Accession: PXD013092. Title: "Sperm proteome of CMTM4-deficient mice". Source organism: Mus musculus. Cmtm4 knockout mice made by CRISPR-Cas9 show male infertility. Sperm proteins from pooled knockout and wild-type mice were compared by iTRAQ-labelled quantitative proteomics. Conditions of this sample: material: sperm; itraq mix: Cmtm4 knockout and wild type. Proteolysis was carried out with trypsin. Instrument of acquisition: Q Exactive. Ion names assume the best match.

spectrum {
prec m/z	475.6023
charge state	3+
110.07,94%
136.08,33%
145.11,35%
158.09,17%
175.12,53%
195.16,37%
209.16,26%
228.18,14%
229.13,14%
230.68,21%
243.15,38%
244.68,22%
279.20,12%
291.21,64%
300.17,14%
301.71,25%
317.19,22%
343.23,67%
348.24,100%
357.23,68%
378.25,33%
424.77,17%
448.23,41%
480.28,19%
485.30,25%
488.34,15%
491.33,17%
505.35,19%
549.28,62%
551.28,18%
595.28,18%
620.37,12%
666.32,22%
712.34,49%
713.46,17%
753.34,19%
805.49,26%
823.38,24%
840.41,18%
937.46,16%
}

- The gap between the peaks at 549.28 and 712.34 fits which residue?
  The difference is 163.06, which corresponds to tyrosine (Y), residue mass 163.06.

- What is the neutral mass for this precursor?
  1423.785 Da, where the mass equals 3 times (m/z − 1.00728).

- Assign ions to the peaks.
  175.12 (y1) | 317.19 (y3) | 448.23 (y4) | 549.28 (y5) | 712.34 (y6) | 840.41 (y7) | 937.46 (y8) | 209.16 (b1(2+)) | 488.34 (b2) | 244.68 (b2(2+)) | 713.46 (b4) | 357.23 (b4(2+)) | 158.09 (y1-NH3) | 229.13 (y2-NH3) | 300.17 (y3-NH3) | 823.38 (y7-NH3) | 480.28 (b6-H2O(2+)) | 136.08 (immonium Y) | 145.11 (intact tag)

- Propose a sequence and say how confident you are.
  {"(itraq4)-K(itraq4)APQYTMAAR": 0.99}

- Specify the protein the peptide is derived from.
  Ciliary microtubule associated protein 1A (Cimap1a, Q920N1), residues 196 to 205.

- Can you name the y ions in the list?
  y1, y3, y4, y5, y6, y7 and y8.

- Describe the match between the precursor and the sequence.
  The calculated m/z equals 475.6023; accordingly, the error equals +0.1 ppm.